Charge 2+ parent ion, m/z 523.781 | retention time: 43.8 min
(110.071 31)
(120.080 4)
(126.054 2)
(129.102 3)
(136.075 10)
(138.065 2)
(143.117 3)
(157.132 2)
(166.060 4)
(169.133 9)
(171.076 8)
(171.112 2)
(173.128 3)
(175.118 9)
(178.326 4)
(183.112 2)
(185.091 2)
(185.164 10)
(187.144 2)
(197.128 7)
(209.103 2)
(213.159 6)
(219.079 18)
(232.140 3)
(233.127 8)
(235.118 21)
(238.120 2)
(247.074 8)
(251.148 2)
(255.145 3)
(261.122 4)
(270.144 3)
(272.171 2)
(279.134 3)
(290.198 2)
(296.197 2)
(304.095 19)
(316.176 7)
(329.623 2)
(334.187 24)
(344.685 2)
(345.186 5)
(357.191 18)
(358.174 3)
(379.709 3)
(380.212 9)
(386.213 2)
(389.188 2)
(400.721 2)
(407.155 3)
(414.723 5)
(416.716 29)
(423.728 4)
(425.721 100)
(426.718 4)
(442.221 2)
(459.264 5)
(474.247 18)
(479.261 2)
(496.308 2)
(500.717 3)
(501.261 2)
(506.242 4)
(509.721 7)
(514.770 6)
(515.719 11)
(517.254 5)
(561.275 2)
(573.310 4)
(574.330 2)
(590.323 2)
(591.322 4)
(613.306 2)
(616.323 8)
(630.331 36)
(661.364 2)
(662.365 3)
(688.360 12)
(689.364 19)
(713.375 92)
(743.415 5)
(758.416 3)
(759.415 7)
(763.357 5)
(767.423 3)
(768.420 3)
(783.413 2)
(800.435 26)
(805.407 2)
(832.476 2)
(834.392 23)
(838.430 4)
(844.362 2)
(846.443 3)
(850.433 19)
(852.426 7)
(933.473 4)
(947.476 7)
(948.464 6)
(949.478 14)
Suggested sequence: VPHPVMNPR [99%]
Molecular formula: C46H75N15O11S
Backbone bonds with an ion: 8 of 8
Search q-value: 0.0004
Order taken from the database: none
Fragment assignments: 110.071 [imm(H)], 169.133 [a2], 175.118 [y1], 197.128 [b2], 235.118 [int. PH], 255.145 [y2-NH3], 272.171 [y2], 316.176 [b3-H2O], 334.187 [b3], 357.191 [y6++], 386.213 [y3], 425.721 [y7++], 474.247 [y8++], 517.254 [y4], 616.323 [y5], 713.375 [y6], 850.433 [y7]

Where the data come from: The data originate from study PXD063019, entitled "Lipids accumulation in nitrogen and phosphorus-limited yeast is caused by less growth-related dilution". The study's record names Yarrowia lipolytica and Rhodotorula toruloides. Sample conditions: strain: IFO0880; material: cells; method: label-free data-dependent acquisition, Orbitrap Fusion Lumos. Digest: trypsin. MS/MS fragmentation: HCD.